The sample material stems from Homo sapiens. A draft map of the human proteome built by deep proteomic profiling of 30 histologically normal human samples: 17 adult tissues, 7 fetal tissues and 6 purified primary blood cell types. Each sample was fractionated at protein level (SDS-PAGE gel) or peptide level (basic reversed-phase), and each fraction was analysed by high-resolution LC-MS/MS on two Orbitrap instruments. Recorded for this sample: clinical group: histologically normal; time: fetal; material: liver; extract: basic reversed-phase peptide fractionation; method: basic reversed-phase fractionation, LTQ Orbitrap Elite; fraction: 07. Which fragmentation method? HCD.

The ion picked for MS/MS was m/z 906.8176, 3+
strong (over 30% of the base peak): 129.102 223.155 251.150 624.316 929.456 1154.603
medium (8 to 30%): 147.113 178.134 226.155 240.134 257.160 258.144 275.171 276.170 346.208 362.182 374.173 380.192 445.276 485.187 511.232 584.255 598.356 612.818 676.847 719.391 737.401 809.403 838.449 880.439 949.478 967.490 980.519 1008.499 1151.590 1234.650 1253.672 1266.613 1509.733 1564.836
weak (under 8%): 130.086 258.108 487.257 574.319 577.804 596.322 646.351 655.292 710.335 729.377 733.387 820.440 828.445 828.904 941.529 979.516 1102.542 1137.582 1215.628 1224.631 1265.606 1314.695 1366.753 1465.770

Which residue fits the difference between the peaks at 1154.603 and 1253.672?
They sit 99.069 apart, and that matches valine (V) (residue mass 99.068).

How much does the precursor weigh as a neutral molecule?
The neutral mass is 2717.431 Da, from (m/z − 1.00728) × 3.

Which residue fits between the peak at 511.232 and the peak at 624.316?
The gap equals 113.084 and corresponds to leucine or isoleucine (L/I), which has a residue mass of 113.084.

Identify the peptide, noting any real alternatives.
HIEMILTEKEQIVPKPEEEVAQK (0.99)

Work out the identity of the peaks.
[(147.11, "y1"), (275.17, "y2"), (346.21, "y3"), (445.28, "y4"), (574.32, "y5"), (929.46, "y8"), (1154.60, "y10"), (577.80, "y10^2+"), (1253.67, "y11"), (1366.75, "y12"), (1234.65, "y21^2+"), (251.15, "b2"), (380.19, "b3"), (511.23, "b4"), (624.32, "b5"), (737.40, "b6"), (838.45, "b7"), (967.49, "b8"), (1224.63, "b10"), (612.82, "b10^2+"), (676.85, "b11^2+"), (1465.77, "b12"), (733.39, "b12^2+"), (1564.84, "b13"), (1137.58, "b19^2+"), (129.10, "y1-18"), (130.09, "y1-17"), (257.16, "y2-18"), (258.14, "y2-17"), (362.18, "b3-18"), (719.39, "b6-18"), (820.44, "b7-18"), (949.48, "b8-18"), (223.16, "a2"), (596.32, "a5"), (226.16, "internal PK"), (258.11, "internal EQ"), (374.17, "internal IEM"), (485.19, "internal PEEE"), (487.26, "internal IEMI"), (584.26, "internal PEEEV"), (655.29, "internal PEEEVA"), (710.34, "internal PKPEEE")]

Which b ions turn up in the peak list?
b2, b3, b4, b5, b6, b7, b8, b10, b11, b12, b13 and b19.